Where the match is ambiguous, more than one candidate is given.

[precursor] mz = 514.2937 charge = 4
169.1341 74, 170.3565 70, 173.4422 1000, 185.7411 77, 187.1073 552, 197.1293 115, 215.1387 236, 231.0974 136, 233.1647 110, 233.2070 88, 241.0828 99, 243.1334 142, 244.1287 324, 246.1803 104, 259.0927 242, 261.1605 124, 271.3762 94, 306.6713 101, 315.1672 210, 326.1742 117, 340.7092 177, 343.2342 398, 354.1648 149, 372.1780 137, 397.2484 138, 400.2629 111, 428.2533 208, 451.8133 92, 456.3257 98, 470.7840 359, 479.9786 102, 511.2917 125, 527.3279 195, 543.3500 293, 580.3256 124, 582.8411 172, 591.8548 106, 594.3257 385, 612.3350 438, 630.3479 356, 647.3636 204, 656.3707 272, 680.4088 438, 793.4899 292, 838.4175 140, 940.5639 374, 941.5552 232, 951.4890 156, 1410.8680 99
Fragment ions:
| m/z | ion |
|---|---|
| 246.1803 | y2 +VK |
| 343.2342 | y3 +P |
| 456.3257 | y4 +L |
| 543.3500 | y5 +S |
| 680.4088 | y6 +H |
| 340.7092 | y6 2+ |
| 793.4899 | y7 +L |
| 397.2484 | y7 2+ |
| 940.5639 | y8 +F |
| 470.7840 | y8 2+ |
| 527.3279 | y9 2+ +I |
| 591.8548 | y10 2+ +E |
| 656.3707 | y11 2+ +E |
| 315.1672 | b3 +AGK[+58.0055] |
| 428.2533 | b4 +I |
| 630.3479 | b6 +TT |
| 582.8411 | y10-H2O 2+ |
| 647.3636 | y11-H2O 2+ |
| 511.2917 | b5-H2O |
| 612.3350 | b6-H2O |
| 306.6713 | b6-H2O 2+ |
| 169.1341 | int PV-CO |
| 197.1293 | int PV |
| 215.1387 | int IT |
| 231.0974 | int EE-CO |
| 233.1647 | int IF-CO |
| 241.0828 | int EE-H2O |
| 243.1334 | int IE |
| 244.1287 | int GK[+58.0055] |
| 259.0927 | int EE |
| 261.1605 | int IF |
| 354.1648 | int IEE-H2O |
| 372.1780 | int IEE |
Peptide call: AGK[+58.0055]ITTIEEIFLHSLPVK (moderate)

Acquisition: The sample was taken from Saccharomyces cerevisiae. The sample: strain: BY4741; material: cell lysate; genotype: Asc1-3xFLAG tagged; treatment: heat shock 42°C; time: 1 h; medium: YPD; extract: anti-FLAG immunoprecipitation. The protease here was trypsin. Spectra from Orbitrap Fusion.